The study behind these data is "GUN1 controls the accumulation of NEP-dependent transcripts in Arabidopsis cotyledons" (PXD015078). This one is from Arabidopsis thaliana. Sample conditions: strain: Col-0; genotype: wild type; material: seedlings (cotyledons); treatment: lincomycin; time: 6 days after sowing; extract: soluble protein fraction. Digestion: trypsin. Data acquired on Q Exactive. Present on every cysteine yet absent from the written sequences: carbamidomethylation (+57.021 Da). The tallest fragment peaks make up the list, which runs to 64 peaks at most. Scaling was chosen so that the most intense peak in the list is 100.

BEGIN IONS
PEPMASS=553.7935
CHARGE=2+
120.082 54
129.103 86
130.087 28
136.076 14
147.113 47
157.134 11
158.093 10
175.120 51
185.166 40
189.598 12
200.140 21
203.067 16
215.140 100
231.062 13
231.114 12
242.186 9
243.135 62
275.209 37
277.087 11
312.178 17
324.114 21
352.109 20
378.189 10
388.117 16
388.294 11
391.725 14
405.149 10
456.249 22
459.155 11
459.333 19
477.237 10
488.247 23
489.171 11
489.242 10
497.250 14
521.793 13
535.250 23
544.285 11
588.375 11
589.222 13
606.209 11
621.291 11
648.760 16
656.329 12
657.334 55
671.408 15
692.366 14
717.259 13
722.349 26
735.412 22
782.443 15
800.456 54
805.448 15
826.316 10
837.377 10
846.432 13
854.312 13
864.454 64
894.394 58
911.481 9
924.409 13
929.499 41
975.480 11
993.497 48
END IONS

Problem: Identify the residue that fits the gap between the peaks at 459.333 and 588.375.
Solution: Difference 129.042, in line with glutamate (E) (residue mass 129.043).

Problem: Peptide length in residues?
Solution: Residues: 9.

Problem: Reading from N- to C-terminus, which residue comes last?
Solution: It is lysine (K).

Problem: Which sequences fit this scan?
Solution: {"IEEM[+15.9949]EAIKK": "almost certain, 99%"}

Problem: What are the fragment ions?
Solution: y(1)-H2O 129.103; y(1)-NH3 130.087; y(1) 147.113; a(2) 215.140; b(2) 243.135; y(2) 275.209; y(3) 388.294; y(4) 459.333; y(8)-H2O++ 488.247; y(8)++ 497.250; p-CH4SO++ 521.793; y(5) 588.375; y(6)-CH4SO 671.408; y(6) 735.412; y(7)-CH4SO 800.456; y(7) 864.454; y(8)-CH4SO 929.499; y(8)-H2O 975.480; y(8) 993.497

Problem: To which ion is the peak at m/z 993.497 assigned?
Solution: The ion observed at m/z 993.497 is y(8). It represents the last 8 residues (EEMEAIKK), charge 1+.